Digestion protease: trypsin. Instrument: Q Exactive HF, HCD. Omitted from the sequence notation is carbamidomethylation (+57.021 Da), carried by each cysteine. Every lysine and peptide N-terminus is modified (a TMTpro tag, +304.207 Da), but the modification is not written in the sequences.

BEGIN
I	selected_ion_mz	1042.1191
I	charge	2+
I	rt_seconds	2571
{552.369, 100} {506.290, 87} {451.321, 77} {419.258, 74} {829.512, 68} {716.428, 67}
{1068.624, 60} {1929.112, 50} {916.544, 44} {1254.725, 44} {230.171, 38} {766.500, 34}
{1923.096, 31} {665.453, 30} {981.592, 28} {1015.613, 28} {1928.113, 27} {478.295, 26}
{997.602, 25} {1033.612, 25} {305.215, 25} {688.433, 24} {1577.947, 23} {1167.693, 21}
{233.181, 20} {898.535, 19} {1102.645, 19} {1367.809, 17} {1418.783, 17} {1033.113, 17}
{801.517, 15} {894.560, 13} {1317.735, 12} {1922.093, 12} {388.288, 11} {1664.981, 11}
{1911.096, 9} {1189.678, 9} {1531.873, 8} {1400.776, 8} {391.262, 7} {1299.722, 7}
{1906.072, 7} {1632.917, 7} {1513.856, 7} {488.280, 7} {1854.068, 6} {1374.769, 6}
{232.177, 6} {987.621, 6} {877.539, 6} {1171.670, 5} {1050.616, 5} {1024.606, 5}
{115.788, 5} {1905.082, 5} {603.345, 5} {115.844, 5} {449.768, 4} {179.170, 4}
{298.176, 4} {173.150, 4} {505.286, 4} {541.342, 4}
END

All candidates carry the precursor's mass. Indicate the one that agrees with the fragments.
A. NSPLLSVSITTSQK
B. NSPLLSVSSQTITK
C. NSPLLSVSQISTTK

(B)

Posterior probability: 0.99
Peak labels: 298.18 [internal SPL]; 305.22 [tag ion]; 391.26 [a1]; 419.26 [b1]; 451.32 [y1]; 478.30 [a2]; 488.28 [b2-H2O]; 506.29 [b2]; 552.37 [y2]; 603.35 [b3]; 665.45 [y3]; 688.43 [a4]; 716.43 [b4]; 766.50 [y4]; 801.52 [a5]; 829.51 [b5]; 877.54 [y5-NH3]; 894.56 [y5]; 898.54 [b6-H2O]; 916.54 [b6]; 981.59 [y6]; 987.62 [a7]; 997.60 [b7-H2O]; 1015.61 [b7]; 1033.11 [precursor-H2O++]; 1033.61 [precursor-NH3++]; 1050.62 [y7-H2O]; 1068.62 [y7]; 1102.65 [b8]; 1167.69 [y8]; 1171.67 [b9-H2O]; 1189.68 [b9]; 1254.73 [y9]; 1299.72 [b10-H2O]; 1317.74 [b10]; 1367.81 [y10]; 1400.78 [b11-H2O]; 1418.78 [b11]; 1513.86 [b12-H2O]; 1531.87 [b12]; 1577.95 [y12]; 1632.92 [b13]; 1664.98 [y13]